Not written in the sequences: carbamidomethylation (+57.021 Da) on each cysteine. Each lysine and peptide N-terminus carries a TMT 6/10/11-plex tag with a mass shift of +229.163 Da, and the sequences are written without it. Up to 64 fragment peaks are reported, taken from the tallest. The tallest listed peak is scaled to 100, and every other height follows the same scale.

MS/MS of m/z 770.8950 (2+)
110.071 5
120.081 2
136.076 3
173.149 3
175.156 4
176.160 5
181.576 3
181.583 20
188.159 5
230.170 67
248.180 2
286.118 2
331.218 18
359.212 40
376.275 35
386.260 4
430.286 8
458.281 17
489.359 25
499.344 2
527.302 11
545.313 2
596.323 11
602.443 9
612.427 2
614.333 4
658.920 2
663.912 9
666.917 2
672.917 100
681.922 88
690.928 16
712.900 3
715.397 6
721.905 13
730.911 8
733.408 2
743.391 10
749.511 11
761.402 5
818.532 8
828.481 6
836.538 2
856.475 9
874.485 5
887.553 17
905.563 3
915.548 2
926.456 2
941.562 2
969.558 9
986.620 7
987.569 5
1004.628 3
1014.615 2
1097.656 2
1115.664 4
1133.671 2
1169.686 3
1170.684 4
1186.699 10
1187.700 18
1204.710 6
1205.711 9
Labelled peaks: 120.08 imm(F), 230.17 cleaved tag, 331.22 a1, 359.21 b1, 376.28 y1, 430.29 a2, 458.28 b2, 489.36 y2, 527.30 b3-H3PO4, 602.44 y3, 721.91 p-H3PO4 2+, 749.51 y4, 818.53 y5-H3PO4
Peptide call: EVS[Phospho]S[Phospho]FILK
Reliability: confident
PTMs: phosphorylation on S3 and phosphorylation on S4; Chemical formula: C59[13C]8H113N11[15N]2O23P2; Calculated mass: 1539.7757 Da; Mass error: -0.1 ppm; Explained intensity: 36%; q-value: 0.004; Neutral mass: 1539.775 Da; Order not shown by the fragments: none

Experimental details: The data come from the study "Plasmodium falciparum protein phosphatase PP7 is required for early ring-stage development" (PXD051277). Organism of origin: Plasmodium falciparum 3D7. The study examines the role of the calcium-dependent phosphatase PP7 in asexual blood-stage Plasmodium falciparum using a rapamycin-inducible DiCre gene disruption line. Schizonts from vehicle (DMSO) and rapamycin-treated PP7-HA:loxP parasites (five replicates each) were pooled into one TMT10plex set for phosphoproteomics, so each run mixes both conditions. Experimental condition: strain: 3D7 DiCre PP7-HA:loxP; material: schizonts (saponin-lysed parasite pellet); medium: RPMI 1640 with Albumax II in human erythrocytes; extract: SMOAC phosphopeptide enrichment, basic reversed-phase fractionation; tmt channels: vehicle (DMSO) vs rapamycin-induced PP7 disruption, 5 each; fraction: fraction 4. Enzyme used for proteolysis: trypsin. Instrument: Orbitrap Eclipse, HCD.